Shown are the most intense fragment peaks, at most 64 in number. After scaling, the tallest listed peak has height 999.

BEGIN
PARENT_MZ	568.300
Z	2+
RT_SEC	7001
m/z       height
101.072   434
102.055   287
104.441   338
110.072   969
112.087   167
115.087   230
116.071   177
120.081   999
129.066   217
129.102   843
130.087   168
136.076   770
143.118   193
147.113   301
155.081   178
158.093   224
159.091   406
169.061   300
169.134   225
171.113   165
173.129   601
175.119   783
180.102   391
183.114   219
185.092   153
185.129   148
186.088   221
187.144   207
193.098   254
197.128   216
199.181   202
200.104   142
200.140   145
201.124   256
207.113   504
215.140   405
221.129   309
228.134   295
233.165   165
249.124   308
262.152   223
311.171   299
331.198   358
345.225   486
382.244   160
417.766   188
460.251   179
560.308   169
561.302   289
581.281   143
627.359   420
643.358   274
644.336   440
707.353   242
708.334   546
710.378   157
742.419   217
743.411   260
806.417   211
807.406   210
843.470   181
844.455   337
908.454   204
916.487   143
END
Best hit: TFIM(ox)PGQAVR (fairly high, 90%)
Modified residues: oxidation on M4; Molecular formula: C50H82N14O14S; Monoisotopic mass: 1134.5856 Da; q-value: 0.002; Protein match: Amidophosphoribosyltransferase (purF, A0ABR4RI67); Position in protein: 334-343; Protein's organism: Bordetella bronchiseptica; Residues the ladder does not order: T1-F2, I3-M4, P5-Q7, A8-V9
Ion assignments: immonium Q 101.07, immonium R-NH3 112.09, immonium F 120.08, y1-NH3 158.09, y1 175.12, a2 221.13, b2 249.12, y3 345.23, y6 627.36

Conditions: Organism of origin: Bordetella bronchiseptica. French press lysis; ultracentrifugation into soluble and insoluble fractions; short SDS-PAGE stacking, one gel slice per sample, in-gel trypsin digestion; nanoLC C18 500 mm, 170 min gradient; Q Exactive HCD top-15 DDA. Proteins were subjected to digestion with trypsin. These spectra were measured on Q Exactive.